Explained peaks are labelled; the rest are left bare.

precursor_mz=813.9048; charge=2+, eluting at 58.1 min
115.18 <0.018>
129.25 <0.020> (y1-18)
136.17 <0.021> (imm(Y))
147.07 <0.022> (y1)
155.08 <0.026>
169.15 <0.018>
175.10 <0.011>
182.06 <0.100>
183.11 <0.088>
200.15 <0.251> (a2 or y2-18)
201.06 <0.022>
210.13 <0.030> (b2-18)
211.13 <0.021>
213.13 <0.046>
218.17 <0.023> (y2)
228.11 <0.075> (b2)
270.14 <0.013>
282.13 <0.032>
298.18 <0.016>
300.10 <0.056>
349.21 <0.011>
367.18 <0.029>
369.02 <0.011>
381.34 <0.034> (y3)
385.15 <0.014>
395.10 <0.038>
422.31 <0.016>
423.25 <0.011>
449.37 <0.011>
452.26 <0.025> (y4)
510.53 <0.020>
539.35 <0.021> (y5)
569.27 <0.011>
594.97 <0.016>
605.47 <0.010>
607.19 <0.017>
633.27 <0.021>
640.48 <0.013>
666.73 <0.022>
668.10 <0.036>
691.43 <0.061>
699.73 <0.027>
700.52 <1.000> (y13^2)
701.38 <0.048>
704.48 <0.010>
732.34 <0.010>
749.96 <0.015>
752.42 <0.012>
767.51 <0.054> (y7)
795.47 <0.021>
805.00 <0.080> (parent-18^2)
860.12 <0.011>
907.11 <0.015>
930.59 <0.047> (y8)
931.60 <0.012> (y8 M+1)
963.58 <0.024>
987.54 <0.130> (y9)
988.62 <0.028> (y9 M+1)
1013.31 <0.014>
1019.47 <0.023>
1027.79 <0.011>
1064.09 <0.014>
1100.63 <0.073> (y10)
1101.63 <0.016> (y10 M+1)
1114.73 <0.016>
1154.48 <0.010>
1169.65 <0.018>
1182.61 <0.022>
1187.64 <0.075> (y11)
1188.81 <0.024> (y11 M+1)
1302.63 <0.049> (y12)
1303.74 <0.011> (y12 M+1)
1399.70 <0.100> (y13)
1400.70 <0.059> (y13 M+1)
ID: QVPN[+0.9840]SIGYVESAYAK (99%)
Monoisotopic mass: 1625.7937 Da | Mass error: +0.8 ppm | Matched intensity: 66% | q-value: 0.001

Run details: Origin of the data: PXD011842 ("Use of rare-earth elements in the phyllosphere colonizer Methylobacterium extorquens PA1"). Biological source: Methylorubrum extorquens PA1. Experimental condition: strain: PA1; material: bacterial cells; setting: in planta (Arabidopsis thaliana phyllosphere). The digest was prepared with trypsin. Run on Orbitrap Fusion, fragmented with HCD. Fragment masses are of low resolution, good to about 0.5 m/z.